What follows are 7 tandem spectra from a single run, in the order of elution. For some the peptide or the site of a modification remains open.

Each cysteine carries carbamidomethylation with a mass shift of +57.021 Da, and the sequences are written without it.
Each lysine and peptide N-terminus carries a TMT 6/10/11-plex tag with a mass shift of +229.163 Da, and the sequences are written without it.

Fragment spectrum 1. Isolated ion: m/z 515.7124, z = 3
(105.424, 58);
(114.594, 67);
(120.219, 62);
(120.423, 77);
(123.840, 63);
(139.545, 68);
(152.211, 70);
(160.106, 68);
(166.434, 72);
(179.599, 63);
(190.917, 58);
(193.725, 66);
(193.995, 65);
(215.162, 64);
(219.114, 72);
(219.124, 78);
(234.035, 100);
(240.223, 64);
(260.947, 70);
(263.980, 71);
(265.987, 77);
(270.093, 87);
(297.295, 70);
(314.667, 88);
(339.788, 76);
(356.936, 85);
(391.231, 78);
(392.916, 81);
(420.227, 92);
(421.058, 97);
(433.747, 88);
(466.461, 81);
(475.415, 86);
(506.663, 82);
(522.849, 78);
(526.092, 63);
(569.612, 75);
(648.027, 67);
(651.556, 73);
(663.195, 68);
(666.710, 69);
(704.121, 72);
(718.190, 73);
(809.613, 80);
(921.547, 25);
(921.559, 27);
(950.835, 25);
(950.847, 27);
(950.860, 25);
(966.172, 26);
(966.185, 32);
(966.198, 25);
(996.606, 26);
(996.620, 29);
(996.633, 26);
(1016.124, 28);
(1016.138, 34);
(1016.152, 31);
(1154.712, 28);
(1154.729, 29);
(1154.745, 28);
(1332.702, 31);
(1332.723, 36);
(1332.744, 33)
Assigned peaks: none made
Best hit: unidentified

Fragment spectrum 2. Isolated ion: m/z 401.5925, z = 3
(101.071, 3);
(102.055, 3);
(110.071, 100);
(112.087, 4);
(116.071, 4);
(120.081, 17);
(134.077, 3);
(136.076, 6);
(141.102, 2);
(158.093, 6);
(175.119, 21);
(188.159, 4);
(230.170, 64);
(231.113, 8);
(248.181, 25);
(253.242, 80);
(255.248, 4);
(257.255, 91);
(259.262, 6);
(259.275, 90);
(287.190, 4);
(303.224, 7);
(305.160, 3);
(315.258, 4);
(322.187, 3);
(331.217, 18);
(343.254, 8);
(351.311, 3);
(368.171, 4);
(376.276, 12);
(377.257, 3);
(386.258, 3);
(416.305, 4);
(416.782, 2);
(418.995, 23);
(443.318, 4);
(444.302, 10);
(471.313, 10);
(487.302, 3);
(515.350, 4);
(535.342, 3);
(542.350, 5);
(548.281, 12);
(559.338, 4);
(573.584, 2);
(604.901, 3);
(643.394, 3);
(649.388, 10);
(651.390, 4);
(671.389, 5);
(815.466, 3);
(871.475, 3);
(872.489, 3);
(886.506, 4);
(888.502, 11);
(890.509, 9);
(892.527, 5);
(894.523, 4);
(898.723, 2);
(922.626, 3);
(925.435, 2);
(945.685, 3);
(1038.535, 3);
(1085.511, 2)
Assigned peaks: y1 (376.28), y3(2+) (331.22), b1 (287.19), b3 (471.31), b4 (542.35), b5 (671.39), y2-NH3 (515.35), a3 (443.32), a5 (643.39), E immonium (102.06), R-NH3 immonium (112.09), cleaved tag (230.17)
Best hit: GIAAERK
Assignment confidence: 0.60

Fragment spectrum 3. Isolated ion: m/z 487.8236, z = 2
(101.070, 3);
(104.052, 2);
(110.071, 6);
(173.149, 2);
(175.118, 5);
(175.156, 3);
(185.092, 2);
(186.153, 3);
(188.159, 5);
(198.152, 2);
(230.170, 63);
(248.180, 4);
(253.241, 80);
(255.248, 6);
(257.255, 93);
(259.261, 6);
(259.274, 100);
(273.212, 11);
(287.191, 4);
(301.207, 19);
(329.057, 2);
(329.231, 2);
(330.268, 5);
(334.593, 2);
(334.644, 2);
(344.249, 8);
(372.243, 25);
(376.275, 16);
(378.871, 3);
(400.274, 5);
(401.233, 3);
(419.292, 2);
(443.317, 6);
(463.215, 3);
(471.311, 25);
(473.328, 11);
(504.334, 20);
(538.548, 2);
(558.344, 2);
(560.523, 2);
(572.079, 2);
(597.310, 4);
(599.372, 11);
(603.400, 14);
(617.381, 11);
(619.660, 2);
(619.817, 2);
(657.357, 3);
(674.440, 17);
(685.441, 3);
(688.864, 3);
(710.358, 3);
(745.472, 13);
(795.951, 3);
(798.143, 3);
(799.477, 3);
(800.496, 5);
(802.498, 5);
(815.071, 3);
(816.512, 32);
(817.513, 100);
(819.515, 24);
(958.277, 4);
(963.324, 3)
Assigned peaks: none made
Best hit: not identified

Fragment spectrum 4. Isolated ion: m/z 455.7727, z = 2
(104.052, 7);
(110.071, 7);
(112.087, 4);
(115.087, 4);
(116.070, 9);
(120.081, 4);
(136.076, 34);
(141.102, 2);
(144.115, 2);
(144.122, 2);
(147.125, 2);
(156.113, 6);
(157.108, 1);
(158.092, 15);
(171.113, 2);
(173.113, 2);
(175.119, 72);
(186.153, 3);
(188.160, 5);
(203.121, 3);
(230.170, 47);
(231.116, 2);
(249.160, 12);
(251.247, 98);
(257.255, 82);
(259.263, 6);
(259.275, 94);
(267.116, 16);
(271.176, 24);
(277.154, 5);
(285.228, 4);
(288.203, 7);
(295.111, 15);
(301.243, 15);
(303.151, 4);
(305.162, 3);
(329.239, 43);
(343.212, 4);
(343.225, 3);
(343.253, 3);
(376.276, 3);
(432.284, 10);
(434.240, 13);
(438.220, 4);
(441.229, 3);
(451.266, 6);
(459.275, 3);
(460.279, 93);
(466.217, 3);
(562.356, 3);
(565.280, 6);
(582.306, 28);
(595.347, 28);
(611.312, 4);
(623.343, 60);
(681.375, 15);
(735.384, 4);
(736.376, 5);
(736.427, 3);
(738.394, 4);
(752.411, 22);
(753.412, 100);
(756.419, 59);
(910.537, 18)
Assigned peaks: none made
Best hit: unidentified

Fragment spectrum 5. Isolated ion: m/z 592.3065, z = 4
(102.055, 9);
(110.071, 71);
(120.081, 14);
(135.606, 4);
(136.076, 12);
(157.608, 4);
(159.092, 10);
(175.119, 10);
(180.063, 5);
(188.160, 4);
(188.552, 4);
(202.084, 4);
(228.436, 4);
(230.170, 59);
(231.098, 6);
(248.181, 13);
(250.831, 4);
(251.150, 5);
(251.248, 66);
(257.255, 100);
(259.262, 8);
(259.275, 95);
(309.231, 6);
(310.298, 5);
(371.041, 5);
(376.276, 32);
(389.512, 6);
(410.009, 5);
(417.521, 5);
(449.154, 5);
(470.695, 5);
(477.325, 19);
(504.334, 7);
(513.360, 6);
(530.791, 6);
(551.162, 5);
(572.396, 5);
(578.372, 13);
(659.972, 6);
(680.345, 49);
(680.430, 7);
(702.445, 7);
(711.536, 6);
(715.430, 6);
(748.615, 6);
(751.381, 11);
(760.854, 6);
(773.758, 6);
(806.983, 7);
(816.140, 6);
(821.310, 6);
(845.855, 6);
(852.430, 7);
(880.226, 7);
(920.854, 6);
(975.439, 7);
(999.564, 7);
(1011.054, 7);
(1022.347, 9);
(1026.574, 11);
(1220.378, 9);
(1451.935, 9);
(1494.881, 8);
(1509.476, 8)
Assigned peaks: y1 (376.28), y2 (477.33), y3 (578.37), y4 (715.43), b4 (680.35), b5 (751.38), b6 (852.43), E immonium (102.06), H immonium (110.07), F immonium (120.08), cleaved tag (230.17)
Best hit: FSTDATTEFHLGDHTTK
Assignment confidence: 0.90

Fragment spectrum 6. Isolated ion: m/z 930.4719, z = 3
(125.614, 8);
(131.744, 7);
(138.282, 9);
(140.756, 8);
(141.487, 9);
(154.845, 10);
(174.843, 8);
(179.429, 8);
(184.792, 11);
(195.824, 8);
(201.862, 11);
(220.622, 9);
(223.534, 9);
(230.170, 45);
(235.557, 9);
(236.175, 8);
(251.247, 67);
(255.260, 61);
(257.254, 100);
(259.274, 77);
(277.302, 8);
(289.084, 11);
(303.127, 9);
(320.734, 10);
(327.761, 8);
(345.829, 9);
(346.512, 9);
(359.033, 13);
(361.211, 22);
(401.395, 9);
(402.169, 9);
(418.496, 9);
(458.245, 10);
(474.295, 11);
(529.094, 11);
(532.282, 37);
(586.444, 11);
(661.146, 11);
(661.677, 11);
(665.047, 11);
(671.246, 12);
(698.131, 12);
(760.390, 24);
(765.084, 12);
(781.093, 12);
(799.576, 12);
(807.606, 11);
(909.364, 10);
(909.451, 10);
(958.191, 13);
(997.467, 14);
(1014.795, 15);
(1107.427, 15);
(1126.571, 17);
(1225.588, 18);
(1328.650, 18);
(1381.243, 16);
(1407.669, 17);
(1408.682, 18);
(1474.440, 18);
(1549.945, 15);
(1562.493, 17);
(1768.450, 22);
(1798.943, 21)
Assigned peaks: y5 (532.28), y7 (760.39), y13 (1407.67), b1 (361.21), b2 (474.30), cleaved tag (230.17), y13 iso1 (1408.68)
Best hit: MLEFCKDFLSNADIDSGNVR
Assignment confidence: 0.65

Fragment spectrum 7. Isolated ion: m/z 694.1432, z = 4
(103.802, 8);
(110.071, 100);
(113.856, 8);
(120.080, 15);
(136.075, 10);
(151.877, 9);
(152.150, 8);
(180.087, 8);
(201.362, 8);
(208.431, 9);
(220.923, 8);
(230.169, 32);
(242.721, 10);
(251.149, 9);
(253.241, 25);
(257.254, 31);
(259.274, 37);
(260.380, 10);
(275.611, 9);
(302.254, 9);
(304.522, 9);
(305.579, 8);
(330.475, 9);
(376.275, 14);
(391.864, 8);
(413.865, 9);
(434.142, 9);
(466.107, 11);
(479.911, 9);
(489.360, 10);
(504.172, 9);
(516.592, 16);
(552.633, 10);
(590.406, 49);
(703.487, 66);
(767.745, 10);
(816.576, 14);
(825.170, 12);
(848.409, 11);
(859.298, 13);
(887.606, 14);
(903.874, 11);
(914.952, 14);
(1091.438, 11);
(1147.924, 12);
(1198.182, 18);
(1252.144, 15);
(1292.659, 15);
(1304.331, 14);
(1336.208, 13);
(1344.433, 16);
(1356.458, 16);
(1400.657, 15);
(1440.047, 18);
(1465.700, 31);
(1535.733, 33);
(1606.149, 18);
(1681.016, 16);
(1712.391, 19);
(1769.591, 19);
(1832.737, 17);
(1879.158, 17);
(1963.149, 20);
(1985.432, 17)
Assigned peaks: y1 (376.28), y2 (489.36), y3 (590.41), y4 (703.49), y5 (816.58), y6 (887.61), b11 (1535.73), b5-NH3 (848.41), H immonium (110.07), Y immonium (136.08), cleaved tag (230.17)
Best hit: RYSDNLELEDAIHTAILTLK
Assignment confidence: 0.90

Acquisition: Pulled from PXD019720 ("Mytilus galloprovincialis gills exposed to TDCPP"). The analysed material came from Mytilus galloprovincialis. The digest was prepared with trypsin. These spectra were measured on LTQ Orbitrap Elite.